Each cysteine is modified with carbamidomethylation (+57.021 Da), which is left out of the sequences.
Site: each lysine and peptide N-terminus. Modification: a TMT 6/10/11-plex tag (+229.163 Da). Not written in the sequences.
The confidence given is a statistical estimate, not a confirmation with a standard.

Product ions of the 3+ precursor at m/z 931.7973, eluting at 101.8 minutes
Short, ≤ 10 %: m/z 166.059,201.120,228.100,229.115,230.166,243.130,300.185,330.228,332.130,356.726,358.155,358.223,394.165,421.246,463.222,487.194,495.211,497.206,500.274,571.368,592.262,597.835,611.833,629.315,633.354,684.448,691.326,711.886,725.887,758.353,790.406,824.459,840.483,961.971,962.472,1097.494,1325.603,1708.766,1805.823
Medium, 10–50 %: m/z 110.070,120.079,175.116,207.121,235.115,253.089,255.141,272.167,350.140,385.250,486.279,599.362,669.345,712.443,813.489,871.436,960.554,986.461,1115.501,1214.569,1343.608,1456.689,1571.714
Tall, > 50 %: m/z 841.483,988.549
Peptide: QQLLEFPHDLEVEDLEEDIPR (confidence 0.99)
Modifications: only the fixed ones | Elemental formula: C121[13C]4H194N29[15N]O42 | Precursor error: -13.3 ppm | From protein: Zinc finger protein neuro-d4 (Dpf1, Q9QX66) | Protein positions: 144-164 | Neutral mass: 2792.370 Da | Residues the ladder does not order: none
Assignments: immonium H = 110.070, immonium F = 120.079, y1 = 175.116, int. DL-CO = 201.120, int. PH-CO = 207.121, int. DL = 229.115, cleaved tag = 230.166, int. PH = 235.115, int. LE = 243.130, int. HD = 253.089, y2-NH3 = 255.141, y2 = 272.167, a1 = 330.228, int. PHD = 350.140, int. DLE = 358.155, b1 = 358.223, y3 = 385.250, int. PHDL = 463.222, b2 = 486.279, int. EDLE = 487.194, int. HDLE = 495.211, int. FPHD = 497.206, y4 = 500.274, a3 = 571.368, int. PHDLE = 592.262, b3 = 599.362, b8++ = 611.833, y5 = 629.315, b9++ = 669.345, a4 = 684.448, int. PHDLEV = 691.326, b4 = 712.443, b10++ = 725.887, y6 = 758.353, b11++ = 790.406, a5 = 813.489, b5-NH3 = 824.459, b5 = 841.483, y7 = 871.436, a6 = 960.554, b14++ = 961.971, b14++ M+1 = 962.472, y8 = 986.461, b6 = 988.549, y9-H2O = 1097.494, y9 = 1115.501, y10 = 1214.569, y11-H2O = 1325.603, y11 = 1343.608, y12 = 1456.689, y13 = 1571.714, y14 = 1708.766, y15 = 1805.823

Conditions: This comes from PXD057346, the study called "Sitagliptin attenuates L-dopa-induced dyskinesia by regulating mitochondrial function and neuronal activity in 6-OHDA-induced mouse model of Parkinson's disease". Organism: Mus musculus. Sample conditions: run type: fraction series; material: striatum; mixed conditions: vehicle + L-dopa and sitagliptin + L-dopa; fraction: fraction 05. Digestion enzyme: trypsin. Instrument used: Orbitrap Exploris 240. Fragmentation used: HCD.